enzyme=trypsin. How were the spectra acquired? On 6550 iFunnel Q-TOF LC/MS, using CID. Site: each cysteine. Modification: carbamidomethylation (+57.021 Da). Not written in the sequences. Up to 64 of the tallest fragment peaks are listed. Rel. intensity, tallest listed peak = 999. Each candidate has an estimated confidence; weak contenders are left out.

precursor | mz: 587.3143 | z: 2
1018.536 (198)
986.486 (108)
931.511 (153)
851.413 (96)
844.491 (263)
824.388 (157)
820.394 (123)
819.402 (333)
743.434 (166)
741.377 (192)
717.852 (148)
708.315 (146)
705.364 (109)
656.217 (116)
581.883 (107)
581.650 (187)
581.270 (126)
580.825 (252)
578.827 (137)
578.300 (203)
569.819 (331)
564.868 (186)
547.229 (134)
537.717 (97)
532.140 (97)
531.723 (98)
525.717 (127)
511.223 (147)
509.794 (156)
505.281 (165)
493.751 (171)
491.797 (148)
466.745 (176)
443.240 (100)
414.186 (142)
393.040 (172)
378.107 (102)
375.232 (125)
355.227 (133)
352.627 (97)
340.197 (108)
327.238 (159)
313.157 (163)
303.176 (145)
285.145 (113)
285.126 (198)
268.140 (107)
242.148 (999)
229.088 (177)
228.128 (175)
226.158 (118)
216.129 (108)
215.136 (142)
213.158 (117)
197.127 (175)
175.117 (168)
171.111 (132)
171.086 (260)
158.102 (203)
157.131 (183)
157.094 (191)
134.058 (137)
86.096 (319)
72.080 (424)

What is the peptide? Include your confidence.
- GLAINNSESIR (prob. 0.99)

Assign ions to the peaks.
- 175.12: y1
- 375.23: y3
- 705.36: y6
- 819.40: y7
- 466.75: y8++
- 171.11: b2
- 242.15: b3
- 355.23: b4
- 986.49: y9-NH3
- 493.75: y9-NH3++
- 327.24: a4
- 578.30: parent-H2O++
- 86.10: immonium L/I

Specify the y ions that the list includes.
y1, y3, y6, y7 and y8.

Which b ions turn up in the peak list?
b2, b3 and b4.

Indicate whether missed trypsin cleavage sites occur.
Zero.

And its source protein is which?
Ubiquitin carboxyl-terminal hydrolase (L484_017005, W9SAC3, Morus notabilis), residues 146 to 156.